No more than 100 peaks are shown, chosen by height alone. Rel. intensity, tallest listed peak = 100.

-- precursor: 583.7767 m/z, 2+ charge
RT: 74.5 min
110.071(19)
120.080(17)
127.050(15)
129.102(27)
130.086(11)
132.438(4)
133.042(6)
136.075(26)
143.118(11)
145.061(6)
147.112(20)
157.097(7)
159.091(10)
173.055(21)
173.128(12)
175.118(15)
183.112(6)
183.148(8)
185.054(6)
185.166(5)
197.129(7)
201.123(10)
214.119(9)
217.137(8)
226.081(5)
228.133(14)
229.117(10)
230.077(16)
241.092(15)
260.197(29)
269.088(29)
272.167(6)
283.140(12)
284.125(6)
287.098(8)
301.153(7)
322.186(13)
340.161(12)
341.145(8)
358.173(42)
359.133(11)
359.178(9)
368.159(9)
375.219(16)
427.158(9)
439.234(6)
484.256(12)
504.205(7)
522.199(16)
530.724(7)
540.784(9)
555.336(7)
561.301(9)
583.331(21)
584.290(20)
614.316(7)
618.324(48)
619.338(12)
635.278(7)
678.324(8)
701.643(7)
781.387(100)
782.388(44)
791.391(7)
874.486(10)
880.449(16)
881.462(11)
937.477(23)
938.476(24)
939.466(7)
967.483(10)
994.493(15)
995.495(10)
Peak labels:
- 129.102: y1-H2O
- 130.086: y1-NH3
- 136.075: Imm-Y
- 145.061: a2
- 147.112: y1
- 157.097: GV internal
- 159.091: Imm-W
- 173.055: b2
- 201.123: DL-CO internal
- 214.119: GGV internal
- 229.117: DL internal
- 230.077: b3
- 260.197: y2
- 269.088: b4-H2O
- 287.098: b4
- 301.153: y5-NH3^2+
- 359.133: GWD internal
- 368.159: b5-H2O
- 375.219: y3
- 522.199: YGWD internal
- 561.301: y4
- 618.324: y5
- 781.387: y6
- 782.388: y6 M+1
- 880.449: y7
- 937.477: y8
- 938.476: y8 M+1
- 994.493: y9
- 995.495: y9 M+1
Possible peptides:
* GN[Deamidated]GGVYGWDLK | 0.95
Mods: deamidation on N2 | Chemical formula: C53H75N13O17 | Calculated monoisotopic mass: 1165.5404 Da | Matched intensity: 56% | Backbone bonds with an ion: 9 of 10 | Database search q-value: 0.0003 | Source protein: Dolichol-phosphate mannosyltransferase subunit 1 (DPM1, O60762) | Protein positions: 150-160 | Protein's organism: Homo sapiens | Precursor neutral mass: 1165.539 Da | Order not fixed by the main ion series: G1-N2

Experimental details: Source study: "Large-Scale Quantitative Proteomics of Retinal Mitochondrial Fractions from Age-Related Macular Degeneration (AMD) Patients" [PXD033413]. Species: Homo sapiens. Sample details: material: retinal pigment epithelium, organelle-enriched fraction; clinical group: early AMD (Minnesota Grading System stage 2). Protease used: trypsin. MS used: Orbitrap Fusion Lumos.